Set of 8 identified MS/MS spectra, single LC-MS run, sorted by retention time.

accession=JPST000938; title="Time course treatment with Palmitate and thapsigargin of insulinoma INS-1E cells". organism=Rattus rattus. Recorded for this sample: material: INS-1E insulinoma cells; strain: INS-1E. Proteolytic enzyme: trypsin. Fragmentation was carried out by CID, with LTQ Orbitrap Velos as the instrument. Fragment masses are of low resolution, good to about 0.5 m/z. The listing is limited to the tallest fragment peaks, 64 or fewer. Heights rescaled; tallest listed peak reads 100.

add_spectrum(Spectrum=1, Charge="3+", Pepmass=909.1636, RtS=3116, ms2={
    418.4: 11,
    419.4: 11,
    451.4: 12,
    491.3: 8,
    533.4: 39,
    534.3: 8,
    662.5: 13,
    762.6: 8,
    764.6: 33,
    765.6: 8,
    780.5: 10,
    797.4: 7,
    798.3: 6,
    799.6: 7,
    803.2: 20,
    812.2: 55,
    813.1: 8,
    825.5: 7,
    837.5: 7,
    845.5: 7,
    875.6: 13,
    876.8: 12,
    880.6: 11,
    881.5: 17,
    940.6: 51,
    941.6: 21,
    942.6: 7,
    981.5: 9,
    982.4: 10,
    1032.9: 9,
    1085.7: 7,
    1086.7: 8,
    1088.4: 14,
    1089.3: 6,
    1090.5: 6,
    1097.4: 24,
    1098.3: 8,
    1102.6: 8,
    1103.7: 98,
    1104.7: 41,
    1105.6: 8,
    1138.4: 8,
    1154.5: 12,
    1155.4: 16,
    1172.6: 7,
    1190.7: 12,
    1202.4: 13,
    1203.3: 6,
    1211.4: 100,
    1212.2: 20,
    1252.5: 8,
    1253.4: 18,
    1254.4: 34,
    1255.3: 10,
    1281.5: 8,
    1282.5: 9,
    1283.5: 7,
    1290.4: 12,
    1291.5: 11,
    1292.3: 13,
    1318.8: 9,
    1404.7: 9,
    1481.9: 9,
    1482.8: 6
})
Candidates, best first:
- [iTRAQ8plex]-IDEYDYSK[iTRAQ8plex]PIEGQQK[iTRAQ8plex] (prob. 0.99)
Peak labels: 451.4 is y1 | 764.6 is y4 | 1103.7 is y7 | 1032.9 is y12^2 | 1097.4 is y13^2 | 1154.5 is y14^2 | 418.4 is b1 | 533.4 is b2 | 662.5 is b3 | 825.5 is b4 | 940.6 is b5 | 1190.7 is b7 | 981.5 is b11^2 | 1138.4 is b14^2 | 875.6 is y5-H2O | 1086.7 is y7-NH3 | 1088.4 is y13-H2O^2 | 1172.6 is b7-H2O | 803.2 is b8-H2O^2 or y9-H2O^2 | 812.2 is y9^2 or b8^2 | 534.3 is b2+i | 765.6 is y4+i | 941.6 is b5+i | 1104.7 is y7+i

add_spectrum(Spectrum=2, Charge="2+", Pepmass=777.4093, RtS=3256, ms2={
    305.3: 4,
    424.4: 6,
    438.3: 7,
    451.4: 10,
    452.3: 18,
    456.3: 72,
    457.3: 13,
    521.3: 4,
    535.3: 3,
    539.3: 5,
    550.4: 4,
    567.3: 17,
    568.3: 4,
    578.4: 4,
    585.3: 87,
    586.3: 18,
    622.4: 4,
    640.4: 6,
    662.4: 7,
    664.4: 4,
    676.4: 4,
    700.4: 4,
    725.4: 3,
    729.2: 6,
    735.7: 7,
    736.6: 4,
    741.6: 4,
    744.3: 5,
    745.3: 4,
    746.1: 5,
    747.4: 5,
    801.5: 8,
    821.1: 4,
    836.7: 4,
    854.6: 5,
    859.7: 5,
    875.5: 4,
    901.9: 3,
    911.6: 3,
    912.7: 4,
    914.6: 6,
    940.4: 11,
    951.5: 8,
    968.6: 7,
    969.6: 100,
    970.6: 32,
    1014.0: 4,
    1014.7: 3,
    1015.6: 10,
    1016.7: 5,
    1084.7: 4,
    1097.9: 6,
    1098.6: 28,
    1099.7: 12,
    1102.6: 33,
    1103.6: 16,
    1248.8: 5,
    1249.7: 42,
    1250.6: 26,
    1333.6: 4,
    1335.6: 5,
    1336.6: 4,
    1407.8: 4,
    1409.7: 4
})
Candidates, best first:
- [iTRAQ8plex]-FSTLTDEPSPR (prob. 0.99)
Peak labels: 456.3 is y4 | 585.3 is y5 | 700.4 is y6 | 801.5 is y7 | 914.6 is y8 | 1015.6 is y9 | 1102.6 is y10 | 452.3 is b1 | 539.3 is b2 | 640.4 is b3 | 854.6 is b5 | 969.6 is b6 | 1098.6 is b7 | 438.3 is y4-H2O | 567.3 is y5-H2O | 521.3 is b2-H2O | 622.4 is b3-H2O | 951.5 is b6-H2O | 424.4 is a1 | 457.3 is y4+i | 586.3 is y5+i | 970.6 is b6+i | 1016.7 is y9+i | 1099.7 is b7+i | 1103.6 is y10+i

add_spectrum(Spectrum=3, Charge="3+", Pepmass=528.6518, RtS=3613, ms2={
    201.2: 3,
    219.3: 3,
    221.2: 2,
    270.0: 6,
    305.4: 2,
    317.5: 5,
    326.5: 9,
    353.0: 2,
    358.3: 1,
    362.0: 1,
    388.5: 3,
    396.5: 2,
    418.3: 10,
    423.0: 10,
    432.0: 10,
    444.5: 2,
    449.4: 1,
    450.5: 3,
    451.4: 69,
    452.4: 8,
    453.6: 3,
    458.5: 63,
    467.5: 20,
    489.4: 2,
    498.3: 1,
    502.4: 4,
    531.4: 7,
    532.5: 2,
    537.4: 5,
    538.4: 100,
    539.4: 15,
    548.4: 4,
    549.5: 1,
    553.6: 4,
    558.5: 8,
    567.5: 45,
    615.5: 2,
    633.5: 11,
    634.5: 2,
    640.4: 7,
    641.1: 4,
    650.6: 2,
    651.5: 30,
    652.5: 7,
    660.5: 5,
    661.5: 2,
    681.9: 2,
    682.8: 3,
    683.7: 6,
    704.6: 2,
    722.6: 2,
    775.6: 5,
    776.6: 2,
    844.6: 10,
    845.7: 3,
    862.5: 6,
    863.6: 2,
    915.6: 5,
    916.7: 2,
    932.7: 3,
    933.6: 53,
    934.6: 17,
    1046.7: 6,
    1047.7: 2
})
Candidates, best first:
- [iTRAQ8plex]-LLEDSALSK[iTRAQ8plex] (prob. 0.99)
Peak labels: 451.4 is y1 | 538.4 is y2 | 651.5 is y3 | 326.5 is y3^2 | 722.6 is y4 | 418.3 is b1 | 531.4 is b2 | 660.5 is b3 | 775.6 is b4 | 388.5 is b4^2 | 862.5 is b5 | 432.0 is b5^2 | 933.6 is b6 | 467.5 is b6^2 | 1046.7 is b7 | 567.5 is b8^2 | 633.5 is y3-H2O | 704.6 is y4-H2O | 844.6 is b5-H2O | 423.0 is b5-H2O^2 | 915.6 is b6-H2O | 458.5 is b6-H2O^2 | 558.5 is b8-H2O^2 | 452.4 is y1+i | 532.5 is b2+i | 539.4 is y2+i | 652.5 is y3+i | 661.5 is b3+i | 776.6 is b4+i | 845.7 is b5-H2O+i | 863.6 is b5+i | 916.7 is b6-H2O+i | 934.6 is b6+i | 1047.7 is b7+i

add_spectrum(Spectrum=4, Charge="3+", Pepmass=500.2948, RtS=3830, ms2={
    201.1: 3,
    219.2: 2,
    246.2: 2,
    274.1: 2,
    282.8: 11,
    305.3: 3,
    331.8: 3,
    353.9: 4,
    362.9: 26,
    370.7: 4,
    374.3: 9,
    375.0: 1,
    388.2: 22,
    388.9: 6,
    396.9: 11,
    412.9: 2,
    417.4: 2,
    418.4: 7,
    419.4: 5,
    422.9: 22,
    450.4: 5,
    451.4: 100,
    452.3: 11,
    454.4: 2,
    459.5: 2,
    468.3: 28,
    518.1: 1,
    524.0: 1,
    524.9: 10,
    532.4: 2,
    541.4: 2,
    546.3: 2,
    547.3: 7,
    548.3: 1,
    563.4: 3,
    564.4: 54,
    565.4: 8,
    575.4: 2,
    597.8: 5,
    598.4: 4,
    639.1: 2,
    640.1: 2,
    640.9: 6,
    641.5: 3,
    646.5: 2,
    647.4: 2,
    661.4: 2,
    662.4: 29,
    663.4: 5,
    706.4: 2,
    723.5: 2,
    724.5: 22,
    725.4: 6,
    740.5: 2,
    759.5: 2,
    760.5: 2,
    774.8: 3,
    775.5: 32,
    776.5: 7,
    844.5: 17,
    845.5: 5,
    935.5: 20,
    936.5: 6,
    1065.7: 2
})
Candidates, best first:
- [iTRAQ8plex]-LEDIC[Carbamidomethyl]LK[iTRAQ8plex] (prob. 0.95)
Peak labels: 451.4 is y1 | 564.4 is y2 | 282.8 is y2^2 | 724.5 is y3 | 362.9 is y3^2 | 418.4 is b1 | 547.3 is b2 | 662.4 is b3 | 775.5 is b4 | 388.2 is b4^2 | 935.5 is b5 | 524.9 is b6^2 | 459.5 is b5-H2O^2 | 452.3 is y1+i | 548.3 is b2+i | 565.4 is y2+i | 663.4 is b3+i | 725.4 is y3+i | 776.5 is b4+i | 936.5 is b5+i

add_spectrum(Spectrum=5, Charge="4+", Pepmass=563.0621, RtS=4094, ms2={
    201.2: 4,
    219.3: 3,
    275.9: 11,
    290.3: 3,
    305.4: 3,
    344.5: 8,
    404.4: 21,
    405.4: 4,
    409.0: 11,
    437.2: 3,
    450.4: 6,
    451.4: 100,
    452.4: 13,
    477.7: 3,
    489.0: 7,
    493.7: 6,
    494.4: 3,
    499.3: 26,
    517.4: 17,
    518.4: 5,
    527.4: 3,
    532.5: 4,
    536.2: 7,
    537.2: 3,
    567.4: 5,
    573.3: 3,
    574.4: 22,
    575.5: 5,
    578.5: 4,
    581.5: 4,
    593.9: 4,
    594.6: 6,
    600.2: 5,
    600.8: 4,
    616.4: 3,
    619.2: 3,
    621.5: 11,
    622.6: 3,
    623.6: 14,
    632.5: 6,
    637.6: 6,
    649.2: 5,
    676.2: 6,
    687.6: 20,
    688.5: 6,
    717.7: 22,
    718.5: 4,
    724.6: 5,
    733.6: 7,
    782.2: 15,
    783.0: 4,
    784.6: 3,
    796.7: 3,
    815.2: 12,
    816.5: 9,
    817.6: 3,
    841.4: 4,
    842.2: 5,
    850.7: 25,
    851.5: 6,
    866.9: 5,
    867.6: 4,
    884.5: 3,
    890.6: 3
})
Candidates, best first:
- [iTRAQ8plex]-VIGIEC[Carbamidomethyl]SSISDYAVK[iTRAQ8plex] (prob. 0.99)
Peak labels: 451.4 is y1 | 275.9 is y2^2 | 621.5 is y3 | 784.6 is y4 | 593.9 is y8^2 | 637.6 is y9^2 | 717.7 is y10^2 | 782.2 is y11^2 | 404.4 is b1 | 517.4 is b2 | 574.4 is b3 | 687.6 is b4 | 344.5 is b4^2 | 816.5 is b5 | 409.0 is b5^2 | 815.2 is b12^2 | 850.7 is b13^2 | 623.6 is b9-H2O^2 | 405.4 is b1+i | 452.4 is y1+i | 518.4 is b2+i | 575.5 is b3+i | 622.6 is y3+i | 688.5 is b4+i | 817.6 is b5+i

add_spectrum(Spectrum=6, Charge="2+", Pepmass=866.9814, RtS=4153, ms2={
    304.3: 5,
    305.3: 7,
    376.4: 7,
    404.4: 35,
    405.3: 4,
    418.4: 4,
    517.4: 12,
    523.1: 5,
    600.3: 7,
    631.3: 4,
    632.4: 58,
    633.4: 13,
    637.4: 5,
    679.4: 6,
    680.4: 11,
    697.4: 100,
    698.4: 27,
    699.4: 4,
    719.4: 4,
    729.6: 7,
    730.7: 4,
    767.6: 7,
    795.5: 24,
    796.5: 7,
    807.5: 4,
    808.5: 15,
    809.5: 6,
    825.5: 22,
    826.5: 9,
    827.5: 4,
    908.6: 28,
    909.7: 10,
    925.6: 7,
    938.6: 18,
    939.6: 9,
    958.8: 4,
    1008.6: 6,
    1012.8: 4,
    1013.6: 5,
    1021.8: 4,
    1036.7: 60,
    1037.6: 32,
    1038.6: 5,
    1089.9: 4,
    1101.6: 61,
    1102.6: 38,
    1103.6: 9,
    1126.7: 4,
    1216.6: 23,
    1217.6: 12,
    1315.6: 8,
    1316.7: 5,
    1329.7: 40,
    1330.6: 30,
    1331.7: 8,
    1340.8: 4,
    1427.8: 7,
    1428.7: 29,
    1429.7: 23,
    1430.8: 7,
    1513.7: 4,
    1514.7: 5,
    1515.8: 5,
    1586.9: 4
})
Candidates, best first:
- [iTRAQ8plex]-VLDYIQPPAQER (prob. 0.99)
Peak labels: 304.3 is y2 | 600.3 is y5 | 697.4 is y6 | 825.5 is y7 | 938.6 is y8 | 1101.6 is y9 | 1216.6 is y10 | 1329.7 is y11 | 404.4 is b1 | 517.4 is b2 | 632.4 is b3 | 795.5 is b4 | 908.6 is b5 | 1036.7 is b6 | 679.4 is y6-H2O | 680.4 is y6-NH3 | 807.5 is y7-H2O | 808.5 is y7-NH3 | 376.4 is a1 | 767.6 is a4 | 1008.6 is a6 | 405.3 is b1+i | 633.4 is b3+i | 698.4 is y6+i | 796.5 is b4+i | 809.5 is y7-NH3+i | 826.5 is y7+i | 909.7 is b5+i | 939.6 is y8+i | 1037.6 is b6+i | 1102.6 is y9+i | 1217.6 is y10+i | 1330.6 is y11+i

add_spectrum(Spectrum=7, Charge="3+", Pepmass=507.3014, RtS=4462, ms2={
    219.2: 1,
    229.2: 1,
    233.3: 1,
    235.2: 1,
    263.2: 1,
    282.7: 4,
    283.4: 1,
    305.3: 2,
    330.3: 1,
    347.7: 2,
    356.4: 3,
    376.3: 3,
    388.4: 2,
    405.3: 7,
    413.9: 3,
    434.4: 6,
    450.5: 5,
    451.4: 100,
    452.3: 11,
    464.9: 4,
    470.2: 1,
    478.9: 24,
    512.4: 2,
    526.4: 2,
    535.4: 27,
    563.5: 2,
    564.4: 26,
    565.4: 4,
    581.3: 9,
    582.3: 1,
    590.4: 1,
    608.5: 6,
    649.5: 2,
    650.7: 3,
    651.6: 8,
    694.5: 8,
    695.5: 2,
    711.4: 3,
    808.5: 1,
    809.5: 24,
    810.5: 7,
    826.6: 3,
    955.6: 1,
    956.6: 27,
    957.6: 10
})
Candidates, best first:
- [iTRAQ8plex]-EFIDFLK[iTRAQ8plex] (prob. 0.99)
Peak labels: 451.4 is y1 | 564.4 is y2 | 282.7 is y2^2 | 711.4 is y3 | 356.4 is y3^2 | 826.6 is y4 | 413.9 is y4^2 | 581.3 is b2 | 694.5 is b3 | 809.5 is b4 | 956.6 is b5 | 478.9 is b5^2 | 452.3 is y1+i | 565.4 is y2+i | 582.3 is b2+i | 695.5 is b3+i | 810.5 is b4+i | 957.6 is b5+i

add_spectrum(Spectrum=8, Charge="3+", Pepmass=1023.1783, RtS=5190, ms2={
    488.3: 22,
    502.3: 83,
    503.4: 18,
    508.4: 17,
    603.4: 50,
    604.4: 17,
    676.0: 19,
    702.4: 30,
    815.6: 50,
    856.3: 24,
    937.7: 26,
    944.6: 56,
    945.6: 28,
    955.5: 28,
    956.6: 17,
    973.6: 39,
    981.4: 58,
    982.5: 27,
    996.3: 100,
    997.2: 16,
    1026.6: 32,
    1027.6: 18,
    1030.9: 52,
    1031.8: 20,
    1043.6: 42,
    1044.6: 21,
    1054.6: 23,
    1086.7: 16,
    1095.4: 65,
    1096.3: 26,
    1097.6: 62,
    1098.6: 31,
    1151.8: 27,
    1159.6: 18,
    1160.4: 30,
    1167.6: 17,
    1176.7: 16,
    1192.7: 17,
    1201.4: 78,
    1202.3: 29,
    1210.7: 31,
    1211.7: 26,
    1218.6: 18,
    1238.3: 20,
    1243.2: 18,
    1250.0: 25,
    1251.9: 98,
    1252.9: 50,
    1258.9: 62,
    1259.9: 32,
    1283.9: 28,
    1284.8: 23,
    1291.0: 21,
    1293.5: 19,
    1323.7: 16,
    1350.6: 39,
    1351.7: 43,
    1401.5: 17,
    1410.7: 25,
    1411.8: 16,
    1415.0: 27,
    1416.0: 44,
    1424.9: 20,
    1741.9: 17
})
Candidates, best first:
- [Acetyl]-AAFRDM[Oxidation]EEVSYGLLSLLAANRAEAQQR (prob. 0.90)
Peak labels: 502.3 is y4 | 702.4 is y6 | 1043.6 is y9 | 937.7 is y17^2 | 981.4 is y18^2 | 1030.9 is y19^2 | 1095.4 is y20^2 | 1159.6 is y21^2 | 1291.0 is y23^2 | 488.3 is b4 | 603.4 is b5 | 1283.9 is b23^2 | 955.5 is y8-NH3 | 1323.7 is y12-NH3 | 1410.7 is y13-NH3 | 1176.7 is b10-H2O | 856.3 is y16^2 or b23^3 | 503.4 is y4+i | 604.4 is b5+i | 956.6 is y8-NH3+i | 1044.6 is y9+i | 1411.8 is y13-NH3+i